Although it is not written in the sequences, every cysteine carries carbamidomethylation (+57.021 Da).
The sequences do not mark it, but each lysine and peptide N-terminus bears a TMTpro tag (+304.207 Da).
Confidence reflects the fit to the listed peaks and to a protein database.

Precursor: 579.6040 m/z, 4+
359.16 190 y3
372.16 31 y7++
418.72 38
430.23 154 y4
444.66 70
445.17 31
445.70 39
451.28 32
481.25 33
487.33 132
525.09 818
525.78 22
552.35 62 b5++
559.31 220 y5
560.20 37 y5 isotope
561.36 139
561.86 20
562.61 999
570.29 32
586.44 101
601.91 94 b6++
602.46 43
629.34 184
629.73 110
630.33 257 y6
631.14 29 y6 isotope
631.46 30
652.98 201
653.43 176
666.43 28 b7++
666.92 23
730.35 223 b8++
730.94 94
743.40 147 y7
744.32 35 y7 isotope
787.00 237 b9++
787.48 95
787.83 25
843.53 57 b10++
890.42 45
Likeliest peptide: KVPGIVEQLIAEAPSR - confident, 99%
PTMs: only the fixed ones; Elemental formula: C92[13C]14H181N23[15N]4O29; Monoisotopic mass: 2314.3870 Da; Share of listed intensity explained: 34%; Bond coverage: 9 of 15; Source protein: Heparin binding hemagglutinin HbhA (KY5_3754c, A0A291QAW6); Location: 33-48; Protein's organism: Streptomyces formicae; Order taken from the database: K1-I5, P14-R16

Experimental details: The specimen is from Streptomyces formicae. Sample conditions: material: whole-cell biomass; medium: SFM agar; time: 5 days growth. The peptides result from digestion with trypsin. Instrument: Orbitrap Eclipse, CID. Fragments were measured at unit resolution, so match them within 0.5 m/z.